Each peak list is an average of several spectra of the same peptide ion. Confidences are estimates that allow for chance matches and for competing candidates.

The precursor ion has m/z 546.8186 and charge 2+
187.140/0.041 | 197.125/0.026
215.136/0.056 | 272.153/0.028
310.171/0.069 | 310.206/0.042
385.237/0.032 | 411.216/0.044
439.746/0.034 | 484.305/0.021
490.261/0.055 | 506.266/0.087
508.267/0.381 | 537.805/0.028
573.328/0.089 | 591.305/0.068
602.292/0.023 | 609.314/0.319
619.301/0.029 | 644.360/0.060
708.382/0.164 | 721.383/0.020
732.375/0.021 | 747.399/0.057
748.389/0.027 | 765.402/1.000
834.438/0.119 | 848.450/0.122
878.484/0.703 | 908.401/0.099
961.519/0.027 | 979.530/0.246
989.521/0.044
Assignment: LTLGVTPTYK (confidence 0.99)
Calculated monoisotopic mass: 1091.6227 Da
Stretches of unproven order: Y9-K10
What each peak is: {"187.140": "a2", "197.125": "b2-H2O", "215.136": "b2", "272.153": "internal-TLG", "310.171": "y2", "310.206": "b3-H2O", "385.237": "b4", "411.216": "y3", "439.746": "y8 2+", "484.305": "b5", "490.261": "y4-H2O", "508.267": "y4", "537.805": "p-H2O 2+", "591.305": "y5-H2O", "609.314": "y5", "708.382": "y6", "765.402": "y7", "878.484": "y8", "961.519": "y9-H2O", "979.530": "y9"}

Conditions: This one is from Zea mays. Fragmentation | CID.